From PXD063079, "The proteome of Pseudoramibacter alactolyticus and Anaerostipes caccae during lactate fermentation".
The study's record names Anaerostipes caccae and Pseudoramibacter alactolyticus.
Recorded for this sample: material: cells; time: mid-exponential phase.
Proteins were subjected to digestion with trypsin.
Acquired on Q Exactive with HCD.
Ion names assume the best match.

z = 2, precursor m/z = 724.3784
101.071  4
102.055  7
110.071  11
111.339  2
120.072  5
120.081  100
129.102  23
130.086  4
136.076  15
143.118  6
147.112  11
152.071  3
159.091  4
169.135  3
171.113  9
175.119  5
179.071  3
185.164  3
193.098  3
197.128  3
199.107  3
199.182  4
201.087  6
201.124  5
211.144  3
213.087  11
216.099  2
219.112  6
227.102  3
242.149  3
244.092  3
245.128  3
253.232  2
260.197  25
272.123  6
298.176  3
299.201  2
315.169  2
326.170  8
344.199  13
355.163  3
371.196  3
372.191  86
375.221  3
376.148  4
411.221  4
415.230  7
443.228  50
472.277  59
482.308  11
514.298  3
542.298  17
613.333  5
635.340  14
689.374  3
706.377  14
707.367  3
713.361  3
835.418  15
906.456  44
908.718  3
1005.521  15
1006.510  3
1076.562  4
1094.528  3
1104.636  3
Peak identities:
m/z 147.112: y1 +K
m/z 260.197: y2 +L
m/z 375.221: y3 +D
m/z 472.277: y4 +P
m/z 635.340: y5 +Y
m/z 706.377: y6 +A
m/z 835.418: y7 +E
m/z 906.456: y8 +A
m/z 1005.521: y9 +V
m/z 1076.562: y10 +A
m/z 372.191: b3 +[-17.0265]-QLF
m/z 443.228: b4 +A
m/z 542.298: b5 +V
m/z 613.333: b6 +A
m/z 129.102: y1-H2O
m/z 130.086: y1-NH3
m/z 355.163: b3-NH3
m/z 197.128: a2
m/z 344.199: a3
m/z 415.230: a4
m/z 514.298: a5
m/z 143.118: AV-CO internal
m/z 171.113: AV internal
m/z 201.087: AE internal
m/z 213.087: PD internal
m/z 219.112: FA internal
m/z 242.149: AVA internal
m/z 272.123: AEA internal
m/z 326.170: PDL internal
m/z 376.148: YPD internal
m/z 101.071: Q immonium
m/z 102.055: E immonium
m/z 120.081: F immonium
m/z 136.076: Y immonium
Top hit: [-17.0265]-QLFAVAEAYPDLK
Confidence: 99%
Modified residues: cyclisation to pyroglutamate on the N-terminus; Mass error: +1.9 ppm; Share of listed intensity explained: 84%; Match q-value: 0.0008; Protein: LemA family protein (HMP0721_0294, E6ME61); Protein positions: 102-114; Species: Pseudoramibacter alactolyticus; Order taken from the database: Q1-F3